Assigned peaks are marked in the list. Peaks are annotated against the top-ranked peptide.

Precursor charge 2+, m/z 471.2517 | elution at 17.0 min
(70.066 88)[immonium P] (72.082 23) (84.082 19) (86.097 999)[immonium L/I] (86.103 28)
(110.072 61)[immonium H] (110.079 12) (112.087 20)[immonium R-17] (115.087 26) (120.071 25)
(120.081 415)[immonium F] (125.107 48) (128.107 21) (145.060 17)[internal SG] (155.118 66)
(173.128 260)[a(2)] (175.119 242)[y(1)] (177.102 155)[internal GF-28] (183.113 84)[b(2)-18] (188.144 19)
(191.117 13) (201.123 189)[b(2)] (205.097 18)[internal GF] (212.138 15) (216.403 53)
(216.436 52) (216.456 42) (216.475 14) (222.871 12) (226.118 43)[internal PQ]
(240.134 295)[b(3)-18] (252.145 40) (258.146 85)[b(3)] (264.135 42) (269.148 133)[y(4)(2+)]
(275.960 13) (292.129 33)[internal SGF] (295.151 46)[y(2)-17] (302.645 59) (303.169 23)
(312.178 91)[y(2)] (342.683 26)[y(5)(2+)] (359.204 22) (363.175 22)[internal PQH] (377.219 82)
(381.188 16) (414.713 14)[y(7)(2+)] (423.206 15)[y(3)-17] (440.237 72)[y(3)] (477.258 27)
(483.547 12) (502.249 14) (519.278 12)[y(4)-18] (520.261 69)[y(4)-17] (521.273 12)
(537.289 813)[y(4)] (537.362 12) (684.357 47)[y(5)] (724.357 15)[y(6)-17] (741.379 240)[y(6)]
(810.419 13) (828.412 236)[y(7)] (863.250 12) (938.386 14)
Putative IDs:
1. LSGFPQHR: 99%
PTMs: none
Monoisotopic mass: 940.4879 Da
Mass error: +1.0 ppm
Explained intensity: 84%
Bond coverage: 7 of 7
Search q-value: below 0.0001
Measured neutral mass: 940.489 Da
Residues whose order the peaks leave open: none

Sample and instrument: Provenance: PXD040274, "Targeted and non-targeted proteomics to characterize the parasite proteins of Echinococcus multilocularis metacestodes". Sample from Echinococcus multilocularis. Recorded for this sample: material: metacestode vesicle tissue; method: nanoLC C18, Q Exactive, data-dependent label-free. The protein sample was treated with trypsin for digestion. Fragmented using HCD.